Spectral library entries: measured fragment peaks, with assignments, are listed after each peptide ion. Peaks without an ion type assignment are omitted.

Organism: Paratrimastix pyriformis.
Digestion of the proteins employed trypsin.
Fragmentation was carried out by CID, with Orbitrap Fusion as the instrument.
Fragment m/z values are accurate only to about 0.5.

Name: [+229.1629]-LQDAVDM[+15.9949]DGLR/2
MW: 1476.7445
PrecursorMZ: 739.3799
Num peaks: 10
343.28 8 b1
345.23 58 y3
471.32 8 b2
586.31 100 b3
607.28 56 y5
730.35 58 parent-H2O 2+
756.48 12 b5
871.50 82 b6
892.52 65 y8
1133.67 58 b8
Match confidence: secure

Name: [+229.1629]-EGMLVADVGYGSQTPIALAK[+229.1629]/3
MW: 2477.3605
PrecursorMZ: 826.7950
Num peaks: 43
376.28 37 y1
377.26 10 y1 isotope
421.38 19 y6 2+
447.34 45 y2
448.27 7 y2 isotope
471.92 10 y7 2+
523.02 10 b8 2+
551.38 15 b9 2+
560.42 28 y3
561.49 8 y3 isotope
599.08 12 y10-H2O 2+
631.40 21 y4
661.42 14 b11 2+
704.99 15 b12 2+
708.93 8 y12-H2O 2+
726.56 9 y5-H2O
744.45 9 y5
759.52 54 b5
802.49 13 a6
810.76 99 b14-H2O 2+
819.43 16 b14 2+
841.62 100 y6
842.57 46 y6 isotope
915.69 15 b16-H2O 2+
924.75 16 b16 2+
942.61 36 y7
943.68 18 y7 isotope
945.52 17 b7
946.40 12 b7 isotope
951.11 13 b17-H2O 2+
1016.88 35 b18 2+
1044.55 37 b8
1045.55 31 b8 isotope
1052.53 47 b19 2+
1101.60 19 b9
1102.61 13 b9 isotope
1264.68 20 b10
1265.76 16 b10 isotope
1321.76 9 b11
1408.83 8 b12
1409.68 7 b12 isotope
1637.89 10 b14
1638.90 11 b14 isotope
Match confidence: secure

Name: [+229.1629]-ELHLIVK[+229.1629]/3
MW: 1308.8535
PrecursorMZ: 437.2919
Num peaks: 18
305.23 50 b3 2+
351.28 2 y4 2+
359.27 8 b1
361.86 100 b4 2+
376.34 26 y1
377.45 2 y1 isotope
418.43 53 b5 2+
420.06 2 y5 2+
467.86 11 b6 2+
472.24 5 b2
475.33 81 y2
588.40 38 y3
589.46 7 y3 isotope
609.37 32 b3
610.49 5 b3 isotope
701.56 6 y4
722.47 6 b4
723.58 1 b4 isotope
Match confidence: secure

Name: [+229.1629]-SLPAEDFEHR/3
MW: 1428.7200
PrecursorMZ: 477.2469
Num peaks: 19
175.08 25 y1
294.77 36 y4 2+
312.23 43 y2
352.23 35 y5 2+
364.16 12 b5 2+
412.77 62 b6-H2O 2+
430.35 100 b2
431.23 12 b2 isotope
441.56 78 y3
471.39 79 parent-H2O 3+
500.86 20 y8 2+
588.26 42 y4
598.31 73 b4
599.42 13 b4 isotope
628.27 19 b9 2+
703.41 58 y5
727.52 26 b5
832.39 20 y6
842.43 40 b6
Match confidence: secure

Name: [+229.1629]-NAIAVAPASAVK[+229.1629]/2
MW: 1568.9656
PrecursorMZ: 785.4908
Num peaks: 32
316.27 3 a1
344.25 14 b1
376.34 22 y1
387.29 9 a2
415.29 34 b2
475.34 10 y2
500.40 8 a3
528.29 50 b3
529.10 3 b3 isotope
546.38 8 y3
599.38 55 b4
633.45 9 y4
670.51 7 a5
681.49 2 b5-NH3
698.41 78 b5
699.43 5 b5 isotope
704.40 5 y5
741.51 3 a6
769.51 82 b6
776.64 21 parent-H2O 2+
801.61 100 y6
872.69 78 y7
937.64 4 b8
971.73 36 y8
1042.73 62 y9
1077.71 3 b10-H2O
1095.76 5 b10
1155.89 19 y10
1194.84 10 b11
1195.70 1 b11 isotope
1226.91 7 y11
1227.78 2 y11 isotope
Match confidence: secure